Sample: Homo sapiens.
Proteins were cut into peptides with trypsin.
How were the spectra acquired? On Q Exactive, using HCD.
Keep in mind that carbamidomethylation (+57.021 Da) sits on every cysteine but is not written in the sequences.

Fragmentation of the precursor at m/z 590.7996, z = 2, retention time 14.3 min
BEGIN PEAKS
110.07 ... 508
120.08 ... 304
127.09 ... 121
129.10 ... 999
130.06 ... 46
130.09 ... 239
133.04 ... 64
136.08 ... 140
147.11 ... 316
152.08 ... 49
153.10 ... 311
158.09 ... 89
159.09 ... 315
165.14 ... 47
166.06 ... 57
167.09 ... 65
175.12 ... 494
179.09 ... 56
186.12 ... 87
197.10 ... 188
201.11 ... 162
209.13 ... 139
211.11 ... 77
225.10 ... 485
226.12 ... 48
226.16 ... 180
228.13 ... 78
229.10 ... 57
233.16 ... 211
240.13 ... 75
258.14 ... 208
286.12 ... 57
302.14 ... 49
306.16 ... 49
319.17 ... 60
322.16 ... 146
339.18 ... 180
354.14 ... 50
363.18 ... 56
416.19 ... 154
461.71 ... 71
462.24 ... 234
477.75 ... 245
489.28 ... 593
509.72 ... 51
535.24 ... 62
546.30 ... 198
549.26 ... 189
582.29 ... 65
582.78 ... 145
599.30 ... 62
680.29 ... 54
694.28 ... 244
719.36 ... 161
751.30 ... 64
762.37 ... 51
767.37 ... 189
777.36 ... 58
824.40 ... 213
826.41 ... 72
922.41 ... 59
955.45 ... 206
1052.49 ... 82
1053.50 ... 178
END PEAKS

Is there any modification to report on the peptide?
No, nothing to report.

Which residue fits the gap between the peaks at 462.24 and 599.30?
Observed 137.06, residue mass 137.06, matched to histidine (H).

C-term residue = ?
Lysine, i.e. K.

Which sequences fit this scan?
KPMGPAHWEK (confidence 0.99)

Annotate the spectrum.
110.07 Imm-H | 129.10 y1-18 | 130.09 y1-17 | 147.11 y1 | 159.09 Imm-W | 209.13 b2-17 | 226.12 GPA internal | 226.16 b2 | 258.14 y2-18 | 286.12 PMG internal | 306.16 PAH internal | 339.18 b3-18 | 363.18 GPAH internal | 462.24 y3 | 582.29 p-17^2 | 599.30 y4 | 719.36 b7 | 824.40 y7 | 955.45 y8 | 1052.49 y9
Probably mixed in: GRSDYDGIGSR, charge 2, m/z 591.78; its peaks: 175.12 y1 | 319.17 y3 | 416.19 b4 | 489.28 y5 | 694.28 b6 | 751.30 b7 | 767.37 y7